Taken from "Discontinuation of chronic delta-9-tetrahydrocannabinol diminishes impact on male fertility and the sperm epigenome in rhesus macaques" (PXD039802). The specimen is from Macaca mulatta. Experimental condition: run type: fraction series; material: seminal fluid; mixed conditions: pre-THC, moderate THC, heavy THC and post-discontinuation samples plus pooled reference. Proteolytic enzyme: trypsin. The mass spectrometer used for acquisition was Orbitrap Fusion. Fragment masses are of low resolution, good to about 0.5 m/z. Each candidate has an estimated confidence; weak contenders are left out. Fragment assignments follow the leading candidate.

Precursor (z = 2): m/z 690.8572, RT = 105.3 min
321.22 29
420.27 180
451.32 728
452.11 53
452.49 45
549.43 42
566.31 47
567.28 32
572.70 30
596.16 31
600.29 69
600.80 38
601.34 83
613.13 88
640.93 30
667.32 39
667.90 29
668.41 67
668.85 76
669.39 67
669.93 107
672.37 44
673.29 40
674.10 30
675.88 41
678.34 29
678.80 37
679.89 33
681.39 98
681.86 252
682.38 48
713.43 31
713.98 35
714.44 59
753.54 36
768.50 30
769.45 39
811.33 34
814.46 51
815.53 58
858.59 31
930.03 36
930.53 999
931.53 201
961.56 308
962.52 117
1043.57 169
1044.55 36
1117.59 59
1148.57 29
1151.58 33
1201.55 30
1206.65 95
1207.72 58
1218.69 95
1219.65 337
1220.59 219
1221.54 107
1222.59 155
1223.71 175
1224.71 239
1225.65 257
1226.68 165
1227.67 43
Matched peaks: 451.32 y3, 566.31 y4, 713.43 y5, 814.46 y6, 961.56 y7, 420.27 b1, 668.41 b3, 815.53 b4, 930.53 b5, 1043.57 b6, 1206.65 b7, 321.22 y2-NH3, 681.86 precursor-H2O^2+, 931.53 b5 isotope, 962.52 y7 isotope, 1044.55 b6 isotope, 1207.72 b7 isotope
Call: (tmtpro)-DFTFDLYR [confident, 99%]
PTMs: a TMTpro tag on the N-terminus
Molecular formula: C59[13C]7H94N12[15N]2O18
Theoretical neutral mass: 1379.7046 Da
Precursor mass error: -3.4 ppm
Intensity explained: 49%
Cleavages seen: 7 of 7
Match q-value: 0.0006
Residues the ladder does not order: none